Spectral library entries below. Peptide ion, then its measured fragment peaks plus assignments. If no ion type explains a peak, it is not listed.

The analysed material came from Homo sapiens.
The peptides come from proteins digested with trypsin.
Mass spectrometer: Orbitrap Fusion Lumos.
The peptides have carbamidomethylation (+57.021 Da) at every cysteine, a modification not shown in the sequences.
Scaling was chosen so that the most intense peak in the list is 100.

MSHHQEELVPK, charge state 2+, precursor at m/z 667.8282
129.10 : 26 (y1-18)
130.09 : 6 (y1-17)
147.11 : 11 (y1)
226.15 : 18 (y2-18)
244.17 : 100 (y2)
356.14 : 10 (b3)
440.17 : 8 (b7^2+)
493.20 : 8 (b4)
496.72 : 9 (b8^2+)
558.79 : 9 (y9^2+)
621.26 : 6 (b5)
658.83 : 26 (precursor-18^2+)
750.29 : 8 (b6)
879.34 : 14 (b7)
979.51 : 13 (y8)
992.42 : 37 (b8)
1091.49 : 41 (b9)
Match confidence: 0.99